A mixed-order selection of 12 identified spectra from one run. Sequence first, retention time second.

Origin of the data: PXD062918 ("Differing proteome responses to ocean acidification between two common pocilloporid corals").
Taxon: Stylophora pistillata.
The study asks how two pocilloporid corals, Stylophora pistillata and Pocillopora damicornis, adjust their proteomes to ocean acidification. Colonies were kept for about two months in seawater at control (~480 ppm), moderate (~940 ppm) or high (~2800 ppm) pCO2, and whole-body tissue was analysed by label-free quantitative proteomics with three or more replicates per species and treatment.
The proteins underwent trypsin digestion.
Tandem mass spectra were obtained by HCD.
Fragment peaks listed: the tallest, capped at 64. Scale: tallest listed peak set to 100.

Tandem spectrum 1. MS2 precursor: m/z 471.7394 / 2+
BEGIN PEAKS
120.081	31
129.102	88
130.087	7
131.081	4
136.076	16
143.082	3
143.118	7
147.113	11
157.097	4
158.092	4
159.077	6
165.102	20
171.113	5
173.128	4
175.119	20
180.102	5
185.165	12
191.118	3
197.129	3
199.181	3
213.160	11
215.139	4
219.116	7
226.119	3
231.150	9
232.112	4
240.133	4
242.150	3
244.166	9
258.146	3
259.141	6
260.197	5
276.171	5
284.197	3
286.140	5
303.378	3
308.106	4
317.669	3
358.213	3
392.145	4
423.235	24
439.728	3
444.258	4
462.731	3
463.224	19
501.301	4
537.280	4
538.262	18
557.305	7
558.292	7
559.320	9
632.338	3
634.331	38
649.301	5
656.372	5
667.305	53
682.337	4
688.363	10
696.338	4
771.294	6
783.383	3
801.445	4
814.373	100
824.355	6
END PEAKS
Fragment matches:
175.119: y1 +R
423.235: y3 +FT
538.262: y4 +D
814.373: y6 +FE
276.171: b2 +KF
667.305: b5 +EDF
158.092: y1-NH3
259.141: b2-NH3
649.301: b5-H2O
462.731: prec-H2O 2+
463.224: prec-NH3 2+
392.145: FED internal
120.081: immonium F
Peptide matches:
1. KFEDFTR (confident)
tR = 13.3 min

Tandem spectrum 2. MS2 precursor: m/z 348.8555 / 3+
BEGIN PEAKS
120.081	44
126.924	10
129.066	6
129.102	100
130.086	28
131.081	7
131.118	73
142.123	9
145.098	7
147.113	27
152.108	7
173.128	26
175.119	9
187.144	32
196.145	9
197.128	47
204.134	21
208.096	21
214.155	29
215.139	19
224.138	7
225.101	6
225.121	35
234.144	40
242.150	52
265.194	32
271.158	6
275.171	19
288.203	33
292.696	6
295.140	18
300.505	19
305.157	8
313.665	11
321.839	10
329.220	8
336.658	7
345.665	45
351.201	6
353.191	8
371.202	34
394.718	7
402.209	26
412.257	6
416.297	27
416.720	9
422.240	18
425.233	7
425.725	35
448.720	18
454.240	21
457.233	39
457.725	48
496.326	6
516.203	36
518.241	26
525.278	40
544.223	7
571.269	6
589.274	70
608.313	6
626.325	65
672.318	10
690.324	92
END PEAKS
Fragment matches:
147.113: y1 +K
234.144: y2 +S
371.202: y3 +H
518.241: y4 +M(+15.99)
589.274: y5 +A
295.140: y5 2+
690.324: y6 +T
345.665: y6 2+
402.209: y7 2+ +L
242.150: b2 +LQ
129.102: y1-H2O
130.086: y1-NH3
353.191: y3-H2O
454.240: y4-CH4SO
525.278: y5-CH4SO
571.269: y5-H2O
626.325: y6-CH4SO
672.318: y6-H2O
313.665: y6-CH4SO 2+
336.658: y6-H2O 2+
457.233: y8-H2O 2+
457.725: y8-NH3 2+
224.138: b2-H2O
225.121: b2-NH3
214.155: a2
187.144: LT-CO internal
197.128: LT-H2O internal
215.139: LT internal
Peptide matches:
1. LQLTAM(+15.99)HSK (confident)
tR = 6.4 min

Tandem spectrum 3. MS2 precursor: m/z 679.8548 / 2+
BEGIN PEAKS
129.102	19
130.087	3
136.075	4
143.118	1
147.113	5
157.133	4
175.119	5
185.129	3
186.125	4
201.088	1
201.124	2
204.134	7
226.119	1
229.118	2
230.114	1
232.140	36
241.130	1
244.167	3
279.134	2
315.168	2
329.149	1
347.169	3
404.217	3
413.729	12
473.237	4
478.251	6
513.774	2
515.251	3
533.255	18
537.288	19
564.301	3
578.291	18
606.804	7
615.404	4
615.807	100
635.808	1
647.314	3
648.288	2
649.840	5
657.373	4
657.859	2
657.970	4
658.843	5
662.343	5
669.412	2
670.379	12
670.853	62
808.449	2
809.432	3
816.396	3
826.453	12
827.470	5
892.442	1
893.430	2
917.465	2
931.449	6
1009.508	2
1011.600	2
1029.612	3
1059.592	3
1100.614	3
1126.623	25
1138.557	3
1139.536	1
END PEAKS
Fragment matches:
147.113: y1 +K
204.134: y2 +G
404.217: y4 +AE
533.255: y5 +E
648.288: y6 +D
917.465: y8 +LR
537.288: y9 2+ +R
826.453: b7
413.729: b7 2+
478.251: b8 2+ +E
513.774: b9 2+ +A
578.291: b10 2+ +E
606.804: b11 2+ +G
129.102: y1-H2O
130.087: y1-NH3
186.125: y2-H2O
315.168: y3-H2O
515.251: y5-H2O
808.449: b7-H2O
809.432: b7-NH3
1009.508: b9-NH3
1138.557: b10-NH3
143.118: a2
670.853: prec-H2O 2+
Peptide matches:
1. VADRLRDEAEGK (confident)
tR = 7.0 min

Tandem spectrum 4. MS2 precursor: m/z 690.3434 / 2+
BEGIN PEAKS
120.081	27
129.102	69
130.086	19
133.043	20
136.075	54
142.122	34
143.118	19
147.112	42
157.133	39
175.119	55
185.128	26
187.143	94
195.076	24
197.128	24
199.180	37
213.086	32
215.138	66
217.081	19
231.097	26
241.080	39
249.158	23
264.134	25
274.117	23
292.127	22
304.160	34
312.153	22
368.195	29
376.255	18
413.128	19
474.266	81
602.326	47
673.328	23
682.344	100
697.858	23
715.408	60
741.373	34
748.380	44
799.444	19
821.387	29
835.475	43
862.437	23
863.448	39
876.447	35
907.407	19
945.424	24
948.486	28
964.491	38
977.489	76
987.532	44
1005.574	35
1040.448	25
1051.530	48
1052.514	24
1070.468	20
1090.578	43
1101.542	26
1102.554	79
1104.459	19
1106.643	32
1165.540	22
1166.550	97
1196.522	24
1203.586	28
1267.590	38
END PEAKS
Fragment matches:
175.119: y1 +R
304.160: y2 +E
474.266: y4 +GI
602.326: y5 +Q
715.408: y6 +L
862.437: y7 +M(+15.99)
1165.540: y10 +DST
215.138: b2 +IT
1101.542: y10-CH4SO
197.128: b2-H2O
312.153: b3-H2O
945.424: b9-H2O
187.143: a2
Peptide matches:
1. ITDSTM(+15.99)LQGIER (confident)
tR = 24.4 min

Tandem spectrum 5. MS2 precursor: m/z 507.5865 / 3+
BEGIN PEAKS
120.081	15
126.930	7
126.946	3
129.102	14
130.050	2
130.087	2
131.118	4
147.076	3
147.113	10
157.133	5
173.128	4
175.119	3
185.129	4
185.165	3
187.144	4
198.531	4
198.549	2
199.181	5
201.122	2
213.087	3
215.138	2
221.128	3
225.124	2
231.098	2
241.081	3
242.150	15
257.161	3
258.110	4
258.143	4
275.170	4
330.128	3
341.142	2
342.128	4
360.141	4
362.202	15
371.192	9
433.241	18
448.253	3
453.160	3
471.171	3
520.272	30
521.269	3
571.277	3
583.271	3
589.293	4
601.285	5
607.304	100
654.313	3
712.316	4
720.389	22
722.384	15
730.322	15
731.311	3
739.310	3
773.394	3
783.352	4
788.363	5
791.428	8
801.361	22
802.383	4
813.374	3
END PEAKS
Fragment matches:
147.113: y1 +K
275.170: y2 +Q
362.202: y3 +S
433.241: y4 +A
520.272: y5 +S
607.304: y6 +S
720.389: y7 +L
791.428: y8 +A
242.150: b2 +LQ
371.192: b3 +E
601.285: b5 +TE
730.322: b6 +E
801.361: b7 +A
129.102: y1-H2O
130.087: y1-NH3
257.161: y2-H2O
258.143: y2-NH3
589.293: y6-H2O
225.124: b2-NH3
583.271: b5-H2O
712.316: b6-H2O
783.352: b7-H2O
157.133: AL-CO internal
173.128: LS-CO internal
185.129: AL internal
201.122: LS internal
213.087: ET-H2O internal
231.098: ET internal
258.110: QE internal
330.128: EEA internal
342.128: ETE-H2O internal
360.141: ETE internal
Peptide matches:
1. LQETEEALSSASQK (confident)
tR = 18.1 min

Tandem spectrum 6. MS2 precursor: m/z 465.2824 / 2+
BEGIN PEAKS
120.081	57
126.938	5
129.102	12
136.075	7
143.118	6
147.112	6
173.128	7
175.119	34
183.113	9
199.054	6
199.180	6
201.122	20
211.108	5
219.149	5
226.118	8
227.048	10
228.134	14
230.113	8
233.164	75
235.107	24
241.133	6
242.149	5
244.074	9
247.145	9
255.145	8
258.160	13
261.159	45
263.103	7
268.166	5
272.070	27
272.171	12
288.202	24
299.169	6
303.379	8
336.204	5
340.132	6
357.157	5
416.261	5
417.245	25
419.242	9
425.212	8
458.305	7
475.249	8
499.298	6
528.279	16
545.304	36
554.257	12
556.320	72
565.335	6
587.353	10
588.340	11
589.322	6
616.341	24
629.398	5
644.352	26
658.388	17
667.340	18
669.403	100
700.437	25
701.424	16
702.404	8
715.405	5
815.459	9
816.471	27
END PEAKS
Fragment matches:
175.119: y1 +R
272.171: y2 +P
499.298: y4 +QV
556.320: y5 +G
669.403: y6 +I
816.471: y7 +F
261.159: b2 +LF
658.388: b6
255.145: y2-NH3
233.164: a2
228.134: QV internal
299.169: IGQ internal
120.081: immonium F
Peptide matches:
1. LFIGQVPR (confident)
tR = 34.0 min

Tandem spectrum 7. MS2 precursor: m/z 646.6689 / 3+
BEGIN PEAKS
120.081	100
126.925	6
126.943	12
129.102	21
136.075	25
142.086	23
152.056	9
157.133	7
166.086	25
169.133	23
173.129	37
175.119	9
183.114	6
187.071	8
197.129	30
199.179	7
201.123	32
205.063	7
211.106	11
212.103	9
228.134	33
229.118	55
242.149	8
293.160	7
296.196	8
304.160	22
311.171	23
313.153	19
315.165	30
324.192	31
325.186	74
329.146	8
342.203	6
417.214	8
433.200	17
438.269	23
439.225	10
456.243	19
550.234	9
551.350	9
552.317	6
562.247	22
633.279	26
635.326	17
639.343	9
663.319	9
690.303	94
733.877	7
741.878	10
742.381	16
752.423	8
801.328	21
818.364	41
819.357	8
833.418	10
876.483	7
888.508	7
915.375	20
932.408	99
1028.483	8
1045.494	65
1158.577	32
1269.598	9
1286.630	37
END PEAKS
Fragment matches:
175.119: y1 +R
304.160: y2 +E
433.200: y3 +E
562.247: y4 +E
633.279: y5 +A
690.303: y6 +G
818.364: y7 +Q
932.408: y8 +N
1045.494: y9 +L
1158.577: y10 +I
1286.630: y11 +Q
741.878: y13 2+ +PV
142.086: b1 +(+42.01)-V
229.118: b2 +S
342.203: b3 +L
456.243: b4 +N
801.328: y7-NH3
915.375: y8-NH3
1269.598: y11-NH3
211.106: b2-H2O
324.192: b3-H2O
439.225: b4-NH3
876.483: b8-NH3
201.123: a2
169.133: PV-CO internal
197.129: PV internal
212.103: NP internal
228.134: LN internal
242.149: QI internal
311.171: NPV internal
315.165: SLN internal
325.186: LNP internal
438.269: PVQI internal
742.381: y13 2+ 13C
Peptide matches:
1. (+42.01)-VSLNPVQILNQGAEEER (confident)
tR = 75.8 min

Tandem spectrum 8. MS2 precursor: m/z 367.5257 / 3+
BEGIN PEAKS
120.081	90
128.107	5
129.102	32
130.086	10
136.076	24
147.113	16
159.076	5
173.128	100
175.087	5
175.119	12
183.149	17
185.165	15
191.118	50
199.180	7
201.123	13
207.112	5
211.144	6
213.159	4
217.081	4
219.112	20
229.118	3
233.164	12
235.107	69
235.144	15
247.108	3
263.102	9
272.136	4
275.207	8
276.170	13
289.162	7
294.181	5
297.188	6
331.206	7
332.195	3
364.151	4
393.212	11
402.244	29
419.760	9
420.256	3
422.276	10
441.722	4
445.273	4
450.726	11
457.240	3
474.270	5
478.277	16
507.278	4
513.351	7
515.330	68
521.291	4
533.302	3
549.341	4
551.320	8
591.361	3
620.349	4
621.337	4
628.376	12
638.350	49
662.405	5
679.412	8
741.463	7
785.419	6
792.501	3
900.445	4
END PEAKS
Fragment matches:
147.113: y1 +K
275.207: y2 +K
422.276: y3 +F
551.320: y4 +E
638.350: y5 +S
785.419: y6 +F
393.212: y6 2+
900.445: y7 +D
450.726: y7 2+
201.123: b2 +SL
129.102: y1-H2O
130.086: y1-NH3
533.302: y4-H2O
441.722: y7-H2O 2+
173.128: a2
364.151: FSE internal
120.081: immonium F
Peptide matches:
1. SLDFSEFKK (confident)
tR = 27.1 min

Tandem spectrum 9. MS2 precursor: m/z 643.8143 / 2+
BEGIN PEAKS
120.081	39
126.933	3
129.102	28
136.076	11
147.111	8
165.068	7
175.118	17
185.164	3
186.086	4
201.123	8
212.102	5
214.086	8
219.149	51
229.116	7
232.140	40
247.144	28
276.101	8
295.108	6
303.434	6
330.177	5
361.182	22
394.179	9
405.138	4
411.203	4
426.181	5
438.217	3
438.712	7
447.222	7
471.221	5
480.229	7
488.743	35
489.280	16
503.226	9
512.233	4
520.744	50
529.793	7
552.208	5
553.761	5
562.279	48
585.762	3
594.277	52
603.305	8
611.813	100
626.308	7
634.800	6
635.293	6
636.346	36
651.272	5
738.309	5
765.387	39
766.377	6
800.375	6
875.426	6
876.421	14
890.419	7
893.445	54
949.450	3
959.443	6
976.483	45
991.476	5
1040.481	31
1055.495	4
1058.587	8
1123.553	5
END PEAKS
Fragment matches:
175.118: y1 +R
232.140: y2 +G
361.182: y3 +E
489.280: y4 +K
636.346: y5 +F
765.387: y6 +E
893.445: y7 +Q
447.222: y7 2+
1040.481: y8 +M(+15.99)
520.744: y8 2+
594.277: y9 2+ +F
247.144: b2 +VF
394.179: b3 +M(+15.99)
876.421: y7-NH3
438.217: y7-H2O 2+
438.712: y7-NH3 2+
976.483: y8-CH4SO
488.743: y8-CH4SO 2+
512.233: y8-NH3 2+
1123.553: y9-CH4SO
562.279: y9-CH4SO 2+
585.762: y9-NH3 2+
219.149: a2
611.813: prec-CH4SO 2+
635.293: prec-NH3 2+
276.101: M(+15.99)Q internal
295.108: FM(+15.99) internal
552.208: FM(+15.99)QE internal
120.081: immonium F
Peptide matches:
1. VFM(+15.99)QEFKEGR (confident)
tR = 13.9 min

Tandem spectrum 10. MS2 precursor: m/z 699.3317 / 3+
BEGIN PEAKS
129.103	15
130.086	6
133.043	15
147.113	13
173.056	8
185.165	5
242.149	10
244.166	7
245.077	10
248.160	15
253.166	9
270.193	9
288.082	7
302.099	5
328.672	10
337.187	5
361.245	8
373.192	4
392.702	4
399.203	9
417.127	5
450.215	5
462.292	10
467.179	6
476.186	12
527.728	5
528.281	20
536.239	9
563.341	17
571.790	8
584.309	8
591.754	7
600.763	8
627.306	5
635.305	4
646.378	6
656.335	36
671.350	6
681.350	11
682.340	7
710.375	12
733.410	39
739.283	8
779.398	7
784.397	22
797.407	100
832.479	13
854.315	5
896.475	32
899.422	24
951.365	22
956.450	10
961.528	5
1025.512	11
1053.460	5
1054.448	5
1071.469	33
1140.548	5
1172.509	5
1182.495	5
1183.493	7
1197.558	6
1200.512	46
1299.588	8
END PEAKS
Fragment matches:
147.113: y1 +K
248.160: y2 +T
361.245: y3 +L
462.292: y4 +T
563.341: y5 +T
710.375: y6 +M(+15.99)
797.407: y7 +S
399.203: y7 2+
896.475: y8 +V
1025.512: y9 +E
1140.548: y10 +D
1197.558: y11 +G
270.193: b2 +IR
528.281: b4 +EE
656.335: b5 +Q
328.672: b5 2+
784.397: b6 +Q
392.702: b6 2+
899.422: b7 +D
450.215: b7 2+
956.450: b8 +G
1071.469: b9 +D
536.239: b9 2+
1200.512: b10 +E
600.763: b10 2+
1299.588: b11 +V
129.103: y1-H2O
130.086: y1-NH3
646.378: y6-CH4SO
733.410: y7-CH4SO
779.398: y7-H2O
832.479: y8-CH4SO
253.166: b2-NH3
1053.460: b9-H2O
1054.448: b9-NH3
527.728: b9-NH3 2+
1182.495: b10-H2O
1183.493: b10-NH3
591.754: b10-H2O 2+
173.056: DG internal
245.077: DE internal
288.082: DGD internal
302.099: GDE internal
417.127: DGDE internal
Peptide matches:
1. IREEQQDGDEVSM(+15.99)TTLTK (confident)
tR = 15.6 min

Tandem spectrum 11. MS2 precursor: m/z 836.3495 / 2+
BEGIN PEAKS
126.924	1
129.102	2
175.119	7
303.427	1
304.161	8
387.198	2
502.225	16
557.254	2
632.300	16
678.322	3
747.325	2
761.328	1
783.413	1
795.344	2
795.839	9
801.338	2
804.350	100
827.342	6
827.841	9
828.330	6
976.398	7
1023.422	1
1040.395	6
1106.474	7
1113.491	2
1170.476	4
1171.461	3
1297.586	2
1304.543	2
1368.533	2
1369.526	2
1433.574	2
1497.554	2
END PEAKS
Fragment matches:
175.119: y1 +R
304.161: y2 +E
632.300: y5 +AQE
747.325: y6 +D
1170.476: y9 +M(+15.99)FE
387.198: b3 +RTE
502.225: b4 +D
1040.395: b8
1368.533: b11 +AQE
1106.474: y9-CH4SO
976.398: b8-CH4SO
1304.543: b11-CH4SO
1433.574: b12-CH4SO
804.350: prec-CH4SO 2+
827.342: prec-H2O 2+
827.841: prec-NH3 2+
1369.526: b11 13C
Peptide matches:
1. RTEDM(+15.99)FEDAQEER (confident)
tR = 10.3 min

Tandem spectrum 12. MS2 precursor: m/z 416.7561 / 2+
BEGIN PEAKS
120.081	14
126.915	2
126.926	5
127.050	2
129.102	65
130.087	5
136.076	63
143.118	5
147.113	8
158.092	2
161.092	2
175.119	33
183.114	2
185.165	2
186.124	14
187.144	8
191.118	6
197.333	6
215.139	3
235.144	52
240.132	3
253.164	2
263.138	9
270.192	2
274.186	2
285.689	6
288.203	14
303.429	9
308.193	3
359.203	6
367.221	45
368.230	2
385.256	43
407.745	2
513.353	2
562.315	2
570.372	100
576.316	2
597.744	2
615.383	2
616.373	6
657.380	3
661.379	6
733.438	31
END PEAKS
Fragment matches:
175.119: y1 +R
288.203: y2 +I
385.256: y3 +P
513.353: y4 +K
570.372: y5 +G
285.689: y5 2+
733.438: y6 +Y
367.221: y6 2+
263.138: b2 +VY
158.092: y1-NH3
270.192: y2-H2O
368.230: y3-NH3
235.144: a2
407.745: prec-H2O 2+
186.124: GK internal
136.076: immonium Y
Peptide matches:
1. VYGKPIR (confident)
tR = 3.9 min